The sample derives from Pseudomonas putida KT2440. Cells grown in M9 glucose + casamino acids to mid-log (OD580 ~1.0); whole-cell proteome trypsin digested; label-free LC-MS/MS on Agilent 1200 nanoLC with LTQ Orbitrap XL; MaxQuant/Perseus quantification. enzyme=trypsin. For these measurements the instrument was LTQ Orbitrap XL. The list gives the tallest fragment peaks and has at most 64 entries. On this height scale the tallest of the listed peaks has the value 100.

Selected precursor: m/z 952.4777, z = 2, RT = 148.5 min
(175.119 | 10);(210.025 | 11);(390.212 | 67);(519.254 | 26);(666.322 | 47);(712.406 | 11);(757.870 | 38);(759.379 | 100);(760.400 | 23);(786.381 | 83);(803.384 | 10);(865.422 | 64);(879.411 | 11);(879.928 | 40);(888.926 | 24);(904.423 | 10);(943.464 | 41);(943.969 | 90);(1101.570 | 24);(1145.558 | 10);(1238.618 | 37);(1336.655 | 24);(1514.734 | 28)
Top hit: VRFSPGDQITHFEGWK (prob. 99%)
Modifications: none
Molecular formula: C88H126N24O24
Intensity explained: 75%
Backbone bonds with an ion: 8 of 15
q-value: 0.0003
Taxon: Pseudomonas putida
Identified fragments: {"y3 +GWK": 390.212, "y4 +E": 519.254, "y5 +F": 666.322, "y6 +H": 803.384, "y7 +T": 904.423, "y9 +QI": 1145.558, "b7": 759.379, "b10 +QIT": 1101.570, "b11 +H": 1238.618, "b13 +FE": 1514.734, "b13 2+": 757.870, "b14 2+ +G": 786.381, "b15 2+ +W": 879.411, "precursor-H2O 2+": 943.464, "precursor-NH3 2+": 943.969}